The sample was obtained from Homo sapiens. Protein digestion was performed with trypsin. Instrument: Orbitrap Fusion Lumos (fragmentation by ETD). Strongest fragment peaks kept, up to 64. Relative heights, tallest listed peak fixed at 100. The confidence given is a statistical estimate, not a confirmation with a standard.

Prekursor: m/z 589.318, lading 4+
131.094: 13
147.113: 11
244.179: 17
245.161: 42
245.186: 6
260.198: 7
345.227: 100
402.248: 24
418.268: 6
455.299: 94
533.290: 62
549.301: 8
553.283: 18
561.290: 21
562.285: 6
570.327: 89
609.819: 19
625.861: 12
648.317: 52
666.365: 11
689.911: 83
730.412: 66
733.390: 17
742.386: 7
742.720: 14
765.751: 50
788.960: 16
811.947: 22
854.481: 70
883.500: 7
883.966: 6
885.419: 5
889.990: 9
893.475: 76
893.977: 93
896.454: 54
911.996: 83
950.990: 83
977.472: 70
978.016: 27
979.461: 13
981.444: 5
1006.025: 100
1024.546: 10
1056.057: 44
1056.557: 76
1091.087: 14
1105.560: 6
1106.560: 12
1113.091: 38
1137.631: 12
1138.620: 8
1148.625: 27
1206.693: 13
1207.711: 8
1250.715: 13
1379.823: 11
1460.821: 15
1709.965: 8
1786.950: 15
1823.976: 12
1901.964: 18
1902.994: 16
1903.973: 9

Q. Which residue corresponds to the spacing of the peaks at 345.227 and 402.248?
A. Subtraction gives 57.021, which matches the residue mass of glycine (G) (57.021).

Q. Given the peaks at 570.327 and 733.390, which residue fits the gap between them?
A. The difference is 163.063, which corresponds to tyrosine (Y), residue mass 163.063.

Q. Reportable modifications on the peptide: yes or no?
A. No, none to report.

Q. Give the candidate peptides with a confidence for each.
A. LNLPDYYKIIKTPMDMGTIK
Estimated probability: 0.99

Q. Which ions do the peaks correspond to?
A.
z1: 131.094
y1: 147.113
z2: 244.179
c2: 245.161
z2+H: 245.186
y2: 260.198
z3: 345.227
z4: 402.248
y4: 418.268
c4: 455.299
z5: 533.290
z10++: 553.283
c5: 570.327
z11++: 609.819
c10++: 625.861
z6: 648.317
z12++: 666.365
c11++: 689.911
z13++: 730.412
c6: 733.390
c13++: 788.960
z14++: 811.947
c14++: 854.481
z15++: 893.475
z15++ isotope: 893.977
c7: 896.454
c15++: 911.996
z16++: 950.990
c17++: 1006.025
c8: 1024.546
z18++: 1056.057
c18++: 1056.557
z10: 1105.560
z10+H: 1106.560
c19++: 1113.091
c9: 1137.631
c10: 1250.715
z13+H: 1460.821
z15+H: 1786.950

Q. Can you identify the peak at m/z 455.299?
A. m/z 455.299 is identified as c4, representing the first 4 residues (LNLP), charge 1+.